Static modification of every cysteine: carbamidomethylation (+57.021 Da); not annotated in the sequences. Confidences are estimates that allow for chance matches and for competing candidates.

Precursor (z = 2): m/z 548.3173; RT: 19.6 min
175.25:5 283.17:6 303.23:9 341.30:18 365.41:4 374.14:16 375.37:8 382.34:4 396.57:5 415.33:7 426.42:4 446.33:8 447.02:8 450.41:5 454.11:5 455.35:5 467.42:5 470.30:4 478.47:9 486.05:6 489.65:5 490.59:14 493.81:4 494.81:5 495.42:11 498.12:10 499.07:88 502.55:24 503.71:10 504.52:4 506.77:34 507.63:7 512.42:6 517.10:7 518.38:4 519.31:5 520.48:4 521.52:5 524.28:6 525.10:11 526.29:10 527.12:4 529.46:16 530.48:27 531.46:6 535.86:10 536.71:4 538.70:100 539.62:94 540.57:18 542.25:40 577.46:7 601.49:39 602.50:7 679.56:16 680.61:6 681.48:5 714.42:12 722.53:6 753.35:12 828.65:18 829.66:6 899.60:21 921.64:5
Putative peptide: VPANLVQAQR
Estimated probability: 0.99
Mods: none | Cleavages seen: 9 of 9 | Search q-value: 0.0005 | Measured neutral mass: 1094.620 Da | Order taken from the database: none
Labelled peaks: 175.25 y1 | 303.23 y2 | 365.41 b4-NH3 | 374.14 y3 | 382.34 b4 | 450.41 y8 2+ | 467.42 a5 | 478.47 b5-NH3 | 495.42 b5 | 499.07 y9 2+ | 502.55 y4 | 503.71 y4 M+1 | 577.46 b6-NH3 | 601.49 y5 | 602.50 y5 M+1 | 714.42 y6 | 722.53 b7 | 828.65 y7 | 829.66 y7 M+1 | 899.60 y8 | 921.64 b9

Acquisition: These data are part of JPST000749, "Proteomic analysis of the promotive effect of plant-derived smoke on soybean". Experimental condition: organism: Glycine max (soybean). Digestion of the proteins employed trypsin. Which instrument? LTQ Orbitrap. Fragment masses are of low resolution, good to about 0.5 m/z.